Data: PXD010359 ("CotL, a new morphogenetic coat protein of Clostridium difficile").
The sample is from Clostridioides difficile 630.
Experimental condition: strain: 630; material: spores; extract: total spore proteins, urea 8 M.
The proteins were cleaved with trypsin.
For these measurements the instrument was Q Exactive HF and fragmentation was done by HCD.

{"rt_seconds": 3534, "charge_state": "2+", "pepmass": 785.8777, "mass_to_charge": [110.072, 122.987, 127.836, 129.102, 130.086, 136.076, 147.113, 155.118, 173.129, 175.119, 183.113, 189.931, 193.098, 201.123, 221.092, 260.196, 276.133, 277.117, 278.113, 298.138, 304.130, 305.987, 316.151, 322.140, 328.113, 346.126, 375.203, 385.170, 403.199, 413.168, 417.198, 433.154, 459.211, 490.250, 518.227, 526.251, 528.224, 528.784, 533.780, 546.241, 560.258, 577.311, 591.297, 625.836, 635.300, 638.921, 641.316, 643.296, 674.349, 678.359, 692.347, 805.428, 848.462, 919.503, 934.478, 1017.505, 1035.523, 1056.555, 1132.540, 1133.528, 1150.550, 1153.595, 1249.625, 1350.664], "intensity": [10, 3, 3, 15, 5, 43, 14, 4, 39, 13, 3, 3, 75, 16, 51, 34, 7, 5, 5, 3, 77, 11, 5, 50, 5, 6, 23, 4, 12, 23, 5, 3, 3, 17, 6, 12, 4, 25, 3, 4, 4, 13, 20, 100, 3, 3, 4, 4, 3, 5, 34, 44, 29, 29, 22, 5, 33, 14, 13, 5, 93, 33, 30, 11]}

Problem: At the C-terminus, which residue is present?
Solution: Lysine [K].

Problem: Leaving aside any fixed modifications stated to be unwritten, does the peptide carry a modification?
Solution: No, nothing to report.

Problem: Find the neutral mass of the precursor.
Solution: 1569.741 Da, where the mass equals 2 times (m/z − 1.00728).

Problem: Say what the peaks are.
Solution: 147.113 y1 +K, 260.196 y2 +L, 490.250 y4 +DD, 591.297 y5 +T, 692.347 y6 +T, 805.428 y7 +L, 934.478 y8 +E, 1035.523 y9 +T, 1150.550 y10 +D, 1249.625 y11 +V, 1350.664 y12 +T, 221.092 b2 +GY, 322.140 b3 +T, 129.102 y1-H2O, 130.086 y1-NH3, 1017.505 y9-H2O, 1132.540 y10-H2O, 1133.528 y10-NH3, 304.130 b3-H2O, 403.199 b4-H2O, 518.227 b5-H2O, 193.098 a2, 173.129 int TV-CO, 183.113 int TV-H2O, 201.123 int TV, 298.138 int TVD-H2O, 316.151 int TVD, 328.113 int DTE-H2O, 346.126 int DTE, 417.198 int TVDT, 433.154 int TTDD, 459.211 int DTEL, 136.076 imm. Y

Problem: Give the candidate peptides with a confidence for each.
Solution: GYTVDTELTTDDLK [99%]
Another precursor seems to contribute: YGTPPHAGLAFGLDR, charge 2, m/z 786.40; its peaks: 175.119 y1, 678.359 y6, 848.462 y8, 919.503 y9, 1056.555 y10